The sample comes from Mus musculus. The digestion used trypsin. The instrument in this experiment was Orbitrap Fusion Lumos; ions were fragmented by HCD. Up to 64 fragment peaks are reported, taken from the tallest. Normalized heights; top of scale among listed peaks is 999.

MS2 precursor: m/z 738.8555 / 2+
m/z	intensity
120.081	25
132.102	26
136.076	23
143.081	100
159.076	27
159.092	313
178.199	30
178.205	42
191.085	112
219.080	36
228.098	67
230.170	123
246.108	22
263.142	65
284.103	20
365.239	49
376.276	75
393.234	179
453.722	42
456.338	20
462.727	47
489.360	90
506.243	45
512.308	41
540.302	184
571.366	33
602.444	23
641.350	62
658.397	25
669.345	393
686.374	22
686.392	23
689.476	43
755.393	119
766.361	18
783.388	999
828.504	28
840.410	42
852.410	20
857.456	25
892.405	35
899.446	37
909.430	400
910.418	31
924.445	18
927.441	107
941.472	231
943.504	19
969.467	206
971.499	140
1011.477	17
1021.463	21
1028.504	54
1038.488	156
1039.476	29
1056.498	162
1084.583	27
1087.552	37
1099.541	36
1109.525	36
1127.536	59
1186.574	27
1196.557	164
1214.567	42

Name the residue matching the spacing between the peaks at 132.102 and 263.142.
A residue mass of 131.040, that of methionine (M), matches the observed gap of 131.040.

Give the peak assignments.
132.102 → y1
263.142 → y2
393.234 → b1
540.302 → b2
669.345 → b3
783.388 → b4
969.467 → b5
1056.498 → b6
1127.536 → b7
1214.567 → b8
766.361 → b4-NH3
1038.488 → b6-H2O
1039.476 → b6-NH3
1109.525 → b7-H2O
1196.557 → b8-H2O
365.239 → a1
512.308 → a2
641.350 → a3
755.393 → a4
941.472 → a5
1028.504 → a6
1099.541 → a7
1186.574 → a8
159.076 → internal SA
191.085 → internal SM-CO
219.080 → internal SM
228.098 → internal SAS-H2O
246.108 → internal SAS
120.081 → imm. F
136.076 → imm. Y
159.092 → imm. W
230.170 → tag ion

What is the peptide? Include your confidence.
(tmt)-YFENWSASMI
Match probability: 99%

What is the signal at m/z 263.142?
Peak at m/z 263.142, assigned y2: the last 2 residues (MI), charge 1+.

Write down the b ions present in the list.
b1, b2, b3, b4, b5, b6, b7 and b8.